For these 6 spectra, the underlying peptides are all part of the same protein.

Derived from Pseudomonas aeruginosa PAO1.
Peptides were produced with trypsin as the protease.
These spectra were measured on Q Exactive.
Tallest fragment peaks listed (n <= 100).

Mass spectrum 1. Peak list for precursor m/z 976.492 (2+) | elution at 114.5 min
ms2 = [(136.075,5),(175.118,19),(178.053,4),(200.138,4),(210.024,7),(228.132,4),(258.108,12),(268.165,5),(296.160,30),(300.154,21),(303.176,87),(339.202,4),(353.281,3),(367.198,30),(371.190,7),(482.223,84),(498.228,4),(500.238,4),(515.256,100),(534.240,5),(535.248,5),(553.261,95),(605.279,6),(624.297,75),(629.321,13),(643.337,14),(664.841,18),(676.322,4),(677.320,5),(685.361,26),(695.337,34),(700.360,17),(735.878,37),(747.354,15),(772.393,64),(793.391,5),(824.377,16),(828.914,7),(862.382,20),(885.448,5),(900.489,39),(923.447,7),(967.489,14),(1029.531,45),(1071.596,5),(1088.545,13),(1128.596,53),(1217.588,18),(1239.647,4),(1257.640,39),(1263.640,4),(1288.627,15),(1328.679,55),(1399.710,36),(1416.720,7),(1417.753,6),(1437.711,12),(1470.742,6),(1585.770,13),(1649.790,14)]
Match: [Gln->pyro-Glu]-QALADAAAEVEKSGIPDGAR, probability 0.99
Labelled peaks:
515.256,y5
553.261,b6
303.176,y3
482.223,b5
624.297,b7
772.393,y8
1328.679,y13
1128.596,y11
1029.531,y10
900.489,y9
1257.640,y12
735.878,y15++
1399.710,y14
695.337,b8
296.160,b3
367.198,b4
685.361,y7
300.154,int LAD
175.118,y1
664.841,y13++
700.360,y14++
824.377,b9
967.489,prec-H2O++
1649.790,b17
1585.770,y16
629.321,y12++
1437.711,b15
258.108,int ADA
371.190,int ALAD
923.447,b10
828.914,y17++
1470.742,y15
535.248,b6-H2O
793.391,y16++
268.165,a3
677.320,b8-H2O
885.448,y18++
498.228,y5-NH3
339.202,a4

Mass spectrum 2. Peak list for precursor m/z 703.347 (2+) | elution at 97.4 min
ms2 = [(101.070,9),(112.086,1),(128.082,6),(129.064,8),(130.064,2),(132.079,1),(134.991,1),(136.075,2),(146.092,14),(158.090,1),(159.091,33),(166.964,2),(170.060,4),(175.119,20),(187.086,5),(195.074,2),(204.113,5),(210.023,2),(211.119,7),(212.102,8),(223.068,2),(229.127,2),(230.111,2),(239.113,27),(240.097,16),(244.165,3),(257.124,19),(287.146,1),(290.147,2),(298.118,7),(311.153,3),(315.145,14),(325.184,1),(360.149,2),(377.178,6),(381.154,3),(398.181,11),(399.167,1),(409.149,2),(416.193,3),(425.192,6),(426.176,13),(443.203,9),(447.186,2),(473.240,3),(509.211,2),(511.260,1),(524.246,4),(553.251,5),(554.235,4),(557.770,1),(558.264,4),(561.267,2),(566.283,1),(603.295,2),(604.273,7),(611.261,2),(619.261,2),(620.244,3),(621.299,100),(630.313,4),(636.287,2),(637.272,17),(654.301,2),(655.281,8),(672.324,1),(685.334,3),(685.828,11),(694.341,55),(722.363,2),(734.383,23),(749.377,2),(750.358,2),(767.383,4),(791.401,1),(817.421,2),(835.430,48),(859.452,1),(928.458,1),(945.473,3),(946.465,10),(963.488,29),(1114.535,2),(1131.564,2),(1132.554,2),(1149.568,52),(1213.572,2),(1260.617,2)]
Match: QQWQTLPFSDR, probability 0.99
Labelled peaks:
621.299,y5
694.341,prec-H2O++
1149.568,y9
835.430,y7
159.091,imm. W
963.488,y8
239.113,b2-H2O
734.383,y6
175.119,y1
257.124,b2
240.097,b2-NH3
315.145,int QW
426.176,b3-NH3
398.181,int WQT-H2O
946.465,y8-NH3
101.070,a1
443.203,b3
655.281,b5-NH3
212.102,int QT-H2O
604.273,y5-NH3
377.178,y3
425.192,b3-H2O
553.251,b4-H2O
767.383,b6-H2O
630.313,y10-H2O++
524.246,y4
554.235,b4-NH3
945.473,y8-H2O
311.153,y5++
416.193,int WQT
473.240,y8-H2O++
1131.564,y9-H2O
290.147,y2
1213.572,b10-H2O
360.149,y3-NH3
654.301,b5-H2O
229.127,a2
447.186,int PFSD
230.111,int QT
817.421,y7-H2O
158.090,y1-NH3
566.283,y9-H2O++
112.086,imm. R-NH3

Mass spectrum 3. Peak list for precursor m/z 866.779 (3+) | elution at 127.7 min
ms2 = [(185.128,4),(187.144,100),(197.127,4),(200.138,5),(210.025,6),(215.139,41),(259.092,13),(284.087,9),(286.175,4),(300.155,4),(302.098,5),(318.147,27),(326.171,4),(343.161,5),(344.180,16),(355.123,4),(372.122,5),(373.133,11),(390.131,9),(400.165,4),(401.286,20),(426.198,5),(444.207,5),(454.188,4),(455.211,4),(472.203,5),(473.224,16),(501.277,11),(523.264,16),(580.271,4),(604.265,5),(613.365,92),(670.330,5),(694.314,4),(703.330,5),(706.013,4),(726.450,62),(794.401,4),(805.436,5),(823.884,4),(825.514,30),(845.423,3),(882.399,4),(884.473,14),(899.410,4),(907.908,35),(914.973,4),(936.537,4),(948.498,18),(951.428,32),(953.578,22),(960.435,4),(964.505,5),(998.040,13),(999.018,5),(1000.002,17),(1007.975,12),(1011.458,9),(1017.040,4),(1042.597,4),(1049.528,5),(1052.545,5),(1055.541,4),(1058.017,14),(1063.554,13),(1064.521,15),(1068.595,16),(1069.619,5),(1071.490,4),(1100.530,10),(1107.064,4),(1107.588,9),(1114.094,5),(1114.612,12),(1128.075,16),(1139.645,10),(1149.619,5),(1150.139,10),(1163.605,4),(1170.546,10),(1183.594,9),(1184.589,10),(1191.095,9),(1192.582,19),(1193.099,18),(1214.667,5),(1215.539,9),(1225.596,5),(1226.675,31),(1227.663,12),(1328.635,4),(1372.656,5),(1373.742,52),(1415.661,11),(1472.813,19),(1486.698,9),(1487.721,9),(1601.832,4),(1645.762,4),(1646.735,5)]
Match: TLEEMVTANHVFSADQVLPDLLR, probability 0.99
Labelled peaks:
187.144,a2
613.365,y5
726.450,y6
1373.742,y12
215.139,b2
1226.675,y11
825.514,y7
953.578,y8
401.286,y3
1192.582,y21++
1472.813,y13
948.498,y17++
1128.075,y20++
1068.595,y9
473.224,b4
344.180,b3
998.040,y18++
259.092,int EE
1063.554,y19++
1139.645,y10
1183.594,y21-H2O++
390.131,int EEM
805.436,y14++
703.330,b6
372.122,int EEM-H2O
1372.656,b12
604.265,b5
343.161,int DQV
1225.596,b11
936.537,y8-NH3
326.171,b3-H2O
197.127,b2-H2O
455.211,b4-H2O
1645.762,b15
Probable co-eluting peptide: EGDAVLLSPAC[Carbamidomethyl]ASLDMFKNFEER (3+, m/z 867.08): b3 302.098, b4 373.133, b5 472.203, y4 580.271, y5 694.314, y9 1215.539, y10 1328.635, y11 1415.661, y12 1486.698, y13 1646.735

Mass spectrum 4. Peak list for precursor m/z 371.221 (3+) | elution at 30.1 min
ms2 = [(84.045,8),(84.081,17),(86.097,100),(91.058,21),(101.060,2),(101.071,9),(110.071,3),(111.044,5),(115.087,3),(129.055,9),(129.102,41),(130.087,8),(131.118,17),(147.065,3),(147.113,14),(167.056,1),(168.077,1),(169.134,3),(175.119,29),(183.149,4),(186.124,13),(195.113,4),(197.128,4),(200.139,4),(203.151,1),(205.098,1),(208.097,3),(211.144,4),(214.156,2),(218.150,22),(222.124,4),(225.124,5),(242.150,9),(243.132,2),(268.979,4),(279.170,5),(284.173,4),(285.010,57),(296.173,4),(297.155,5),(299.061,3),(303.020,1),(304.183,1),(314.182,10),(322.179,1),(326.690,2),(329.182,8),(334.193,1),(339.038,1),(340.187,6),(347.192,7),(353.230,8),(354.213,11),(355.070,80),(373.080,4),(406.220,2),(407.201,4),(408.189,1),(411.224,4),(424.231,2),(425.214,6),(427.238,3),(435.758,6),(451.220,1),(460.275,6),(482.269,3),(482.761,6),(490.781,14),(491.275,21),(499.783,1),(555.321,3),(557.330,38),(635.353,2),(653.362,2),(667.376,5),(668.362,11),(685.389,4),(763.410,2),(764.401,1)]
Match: LQGKQPLEAK, probability 0.99
Labelled peaks:
86.097,imm. L/I
129.102,y1-H2O
557.330,y5
218.150,y2
491.275,y9-NH3++
84.081,imm. K-NH3
490.781,y9-H2O++
147.113,y1
668.362,y6-NH3
354.213,int KQP
314.182,int QGK
242.150,b2
101.071,imm. Q
329.182,y3-H2O
84.045,imm. E-H2O
130.087,y1-NH3
347.192,y3
435.758,y8++
340.187,int PLE
460.275,y4
667.376,y6-H2O
279.170,y5++
225.124,b2-NH3
411.224,int PLEA
685.389,y6
200.139,y2-H2O
427.238,y8-NH3++
555.321,b5
214.156,a2
326.690,b6++
635.353,b6-NH3
499.783,y9++
334.193,y6-H2O++

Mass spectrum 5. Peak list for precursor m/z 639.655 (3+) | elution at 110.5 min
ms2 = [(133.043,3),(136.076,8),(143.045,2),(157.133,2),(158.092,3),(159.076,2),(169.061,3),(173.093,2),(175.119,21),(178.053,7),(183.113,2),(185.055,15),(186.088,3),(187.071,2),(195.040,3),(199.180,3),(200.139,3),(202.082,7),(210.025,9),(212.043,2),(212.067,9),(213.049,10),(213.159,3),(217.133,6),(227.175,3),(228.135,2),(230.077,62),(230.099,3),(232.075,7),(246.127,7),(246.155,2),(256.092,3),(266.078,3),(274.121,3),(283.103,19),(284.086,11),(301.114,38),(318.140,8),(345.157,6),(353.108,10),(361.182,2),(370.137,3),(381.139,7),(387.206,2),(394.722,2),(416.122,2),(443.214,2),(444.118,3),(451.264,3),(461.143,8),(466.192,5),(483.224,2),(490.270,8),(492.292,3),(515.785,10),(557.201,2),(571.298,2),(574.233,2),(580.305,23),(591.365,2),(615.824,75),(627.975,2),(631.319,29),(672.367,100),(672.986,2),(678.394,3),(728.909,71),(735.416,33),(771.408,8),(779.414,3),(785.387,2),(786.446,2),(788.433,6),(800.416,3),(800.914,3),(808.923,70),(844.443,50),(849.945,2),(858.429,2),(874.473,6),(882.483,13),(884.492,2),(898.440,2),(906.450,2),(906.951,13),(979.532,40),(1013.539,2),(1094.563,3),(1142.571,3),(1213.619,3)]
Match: DNAC[Carbamidomethyl]LLAEEIVTARGER, probability 0.99
Labelled peaks:
672.367,y12++
615.824,y11++
728.909,y13++
808.923,y14++
230.077,b2
844.443,y15++
301.114,b3
580.305,y10++
175.119,y1
283.103,b3-H2O
284.086,b3-NH3
515.785,y9++
213.049,b2-NH3
212.067,b2-H2O
461.143,b4
771.408,y7-NH3
202.082,a2
246.127,int C[Carbamidomethyl]L-CO
232.075,int AC[Carbamidomethyl]
345.157,int AC[Carbamidomethyl]L
788.433,y7
213.159,int IV
800.914,y14-NH3++ 13C
186.088,int NA
444.118,b4-NH3
451.264,y8++
1213.619,y11-NH3
800.416,y14-NH3++
1142.571,y10-NH3
158.092,y1-NH3
133.043,imm. C(cam)
274.121,int C[Carbamidomethyl]L
199.180,int LL-CO
169.061,int GE-H2O
227.175,int LL
884.492,y8-NH3
443.214,int LAEE
387.206,int C[Carbamidomethyl]LL
361.182,y3
1013.539,y9-NH3
557.201,b5-NH3
571.298,y5-NH3
574.233,b5
394.722,y7++
187.071,int GE
159.076,int GE-CO
173.093,int TA

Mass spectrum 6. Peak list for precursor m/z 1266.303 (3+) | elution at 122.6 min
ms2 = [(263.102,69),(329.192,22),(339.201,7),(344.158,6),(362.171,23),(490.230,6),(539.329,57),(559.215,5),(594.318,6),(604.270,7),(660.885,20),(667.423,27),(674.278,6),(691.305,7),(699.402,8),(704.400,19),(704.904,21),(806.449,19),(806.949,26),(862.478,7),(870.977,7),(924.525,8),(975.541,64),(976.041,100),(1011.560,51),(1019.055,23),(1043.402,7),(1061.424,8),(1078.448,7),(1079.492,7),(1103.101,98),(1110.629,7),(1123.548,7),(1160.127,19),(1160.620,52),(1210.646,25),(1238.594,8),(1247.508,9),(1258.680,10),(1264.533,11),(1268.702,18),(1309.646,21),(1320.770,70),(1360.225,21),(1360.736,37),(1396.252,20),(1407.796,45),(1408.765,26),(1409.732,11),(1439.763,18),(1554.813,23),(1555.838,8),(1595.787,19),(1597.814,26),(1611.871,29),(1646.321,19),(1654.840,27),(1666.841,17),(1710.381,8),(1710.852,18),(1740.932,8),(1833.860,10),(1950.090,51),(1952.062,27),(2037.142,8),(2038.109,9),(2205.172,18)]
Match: DFVQNSNDSAWLTNPASPLQGFSPLVSQEKPIGPR, probability 0.99
Labelled peaks:
976.041,y18++ 13C
1103.101,y21++
1320.770,y12
263.102,b2
975.541,y18++
539.329,y5
1160.620,y22++ 13C
1950.090,y18
1011.560,y9
1407.796,y13
1360.736,y25++ 13C
1611.871,y15
667.423,y6
806.949,y15++ 13C
1210.646,y23++
1019.055,y19++
362.171,b3
329.192,y3
704.904,y13++ 13C
1360.225,y25++
660.885,y12++
1160.127,y22++
704.400,y13++
806.449,y15++
2205.172,y21
1264.533,b11
1258.680,y24-NH3++
1247.508,b11-NH3
1061.424,b10-NH3
924.525,y8
339.201,int PLQ
1110.629,y10
691.305,b6
604.270,b5
1078.448,b10
674.278,b6-NH3
344.158,b3-H2O
490.230,b4

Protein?
Acyl-homoserine lactone acylase PvdQ (pvdQ, Q9I194).

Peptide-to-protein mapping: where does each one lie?
DNACLLAEEIVTARGER (64-80), DFVQNSNDSAWLTNPASPLQGFSPLVSQEKPIGPR (479-513), LQGKQPLEAK (521-530), TLEEMVTANHVFSADQVLPDLLR (531-553), QALADAAAEVEKSGIPDGAR (632-651), QQWQTLPFSDR (737-747).

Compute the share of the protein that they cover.
They account for 116 of the protein's 762 residues (15%).